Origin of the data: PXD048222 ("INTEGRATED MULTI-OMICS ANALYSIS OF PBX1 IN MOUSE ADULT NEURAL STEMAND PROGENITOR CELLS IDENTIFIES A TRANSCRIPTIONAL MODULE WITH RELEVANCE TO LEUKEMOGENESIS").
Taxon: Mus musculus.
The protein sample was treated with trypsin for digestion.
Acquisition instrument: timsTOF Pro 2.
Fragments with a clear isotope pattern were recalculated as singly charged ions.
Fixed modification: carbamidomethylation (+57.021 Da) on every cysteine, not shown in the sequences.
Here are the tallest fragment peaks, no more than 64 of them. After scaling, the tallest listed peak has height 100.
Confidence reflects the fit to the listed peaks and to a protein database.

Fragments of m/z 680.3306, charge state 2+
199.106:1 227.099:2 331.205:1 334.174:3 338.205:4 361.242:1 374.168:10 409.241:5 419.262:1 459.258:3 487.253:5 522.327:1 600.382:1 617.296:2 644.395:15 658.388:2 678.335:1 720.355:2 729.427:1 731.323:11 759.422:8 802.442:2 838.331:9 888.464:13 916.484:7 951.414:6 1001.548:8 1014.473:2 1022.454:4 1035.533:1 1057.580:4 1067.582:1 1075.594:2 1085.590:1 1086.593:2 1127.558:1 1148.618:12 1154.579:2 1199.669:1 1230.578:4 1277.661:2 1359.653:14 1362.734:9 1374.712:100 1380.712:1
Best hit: [-17.0265]-QLIALCCYHAK [90%]
Modified residues: cyclisation to pyroglutamate on the N-terminus | Mass error: -0.6 ppm | Matched intensity: 15% | Bonds covered: 3 of 10 | Neutral mass: 1358.647 Da
Peaks accounted for:
199.106 1 unassigned
227.099 2 unassigned
331.205 1 unassigned
334.174 3 unassigned
338.205 4 b3
361.242 1 unassigned
374.168 10 unassigned
409.241 5 b4
419.262 1 unassigned
459.258 3 unassigned
487.253 5 unassigned
522.327 1 b5
600.382 1 unassigned
617.296 2 unassigned
644.395 15 unassigned
658.388 2 unassigned
678.335 1 unassigned
720.355 2 unassigned
729.427 1 unassigned
731.323 11 unassigned
759.422 8 unassigned
802.442 2 unassigned
838.331 9 y6
888.464 13 unassigned
916.484 7 unassigned
951.414 6 y7
1001.548 8 unassigned
1014.473 2 unassigned
1022.454 4 y8
1035.533 1 unassigned
1057.580 4 unassigned
1067.582 1 unassigned
1075.594 2 unassigned
1085.590 1 unassigned
1086.593 2 unassigned
1127.558 1 unassigned
1148.618 12 unassigned
1154.579 2 unassigned
1199.669 1 unassigned
1230.578 4 unassigned
1277.661 2 unassigned
1359.653 14 p
1362.734 9 unassigned
1374.712 100 unassigned
1380.712 1 unassigned